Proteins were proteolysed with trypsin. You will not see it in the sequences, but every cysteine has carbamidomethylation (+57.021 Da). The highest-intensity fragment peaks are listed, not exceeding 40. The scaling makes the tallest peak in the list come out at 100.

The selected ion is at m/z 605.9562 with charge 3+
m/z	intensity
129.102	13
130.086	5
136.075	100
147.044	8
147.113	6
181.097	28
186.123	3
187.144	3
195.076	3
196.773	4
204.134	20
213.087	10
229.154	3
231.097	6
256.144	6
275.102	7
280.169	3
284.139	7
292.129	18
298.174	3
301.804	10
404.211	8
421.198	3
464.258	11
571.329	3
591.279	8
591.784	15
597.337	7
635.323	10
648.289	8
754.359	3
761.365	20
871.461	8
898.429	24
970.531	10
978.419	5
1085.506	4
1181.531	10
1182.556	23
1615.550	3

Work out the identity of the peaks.
* 147.113 = y(1) +K
* 204.134 = y(2) +G
* 404.211 = y(4) +AE
* 648.289 = y(6) +ED
* 761.365 = y(7) +L
* 898.429 = y(8) +H
* 591.279 = y(10)^2 +PW
* 292.129 = b(2) +YQ
* 129.102 = y(1)-H2O
* 130.086 = y(1)-NH3
* 186.123 = y(2)-H2O
* 754.359 = y(13)-NH3^2
* 275.102 = b(2)-NH3
* 213.087 = int ET-H2O
* 231.097 = int ET
* 256.144 = int PW-CO
* 284.139 = int PW
* 421.198 = int PWH
* 136.075 = imm Y

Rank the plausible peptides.
YQETLPWHLEDAEGK (near certain)

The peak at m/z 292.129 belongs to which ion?
That peak, m/z 292.129, is b(2): the first 2 residues (YQ), charge 1+.